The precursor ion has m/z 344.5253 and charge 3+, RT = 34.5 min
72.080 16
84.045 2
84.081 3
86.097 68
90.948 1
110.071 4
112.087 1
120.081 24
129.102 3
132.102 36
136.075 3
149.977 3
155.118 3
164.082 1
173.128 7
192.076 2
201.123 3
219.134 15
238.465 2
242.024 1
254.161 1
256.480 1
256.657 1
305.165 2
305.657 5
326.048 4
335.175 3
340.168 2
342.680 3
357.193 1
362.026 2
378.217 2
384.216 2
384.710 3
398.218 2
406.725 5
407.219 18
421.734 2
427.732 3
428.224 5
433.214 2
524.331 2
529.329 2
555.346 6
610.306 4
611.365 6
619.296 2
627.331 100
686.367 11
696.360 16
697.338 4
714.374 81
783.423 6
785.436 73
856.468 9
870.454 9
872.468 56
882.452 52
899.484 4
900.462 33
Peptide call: RARQDSVSL, probability 99%
Modified residues: none
Theoretical neutral mass: 1030.5520 Da
Matched intensity: 56%
Cleavages seen: 4 of 8
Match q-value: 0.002
Organism: Homo sapiens
Residues the ladder does not order: R1-Q4, S6-V7
Peak assignments:
627.33: b5
86.10: L/I immonium
872.47: a8
882.45: b8-H2O
132.10: y1
900.46: b8
407.22: b7++
72.08: V immonium
219.13: y2
305.66: b5-NH3++
610.31: b5-NH3
697.34: b6-NH3
201.12: y2-H2O
398.22: b7-H2O++
84.05: Q-NH3 immonium
305.17: b5-H2O++
112.09: R-NH3 immonium
256.66: b4++

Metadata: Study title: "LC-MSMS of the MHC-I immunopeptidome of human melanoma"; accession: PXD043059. Species of origin: Homo sapiens. Prep note: protease digestion skipped. The spectra were recorded on orbitrap.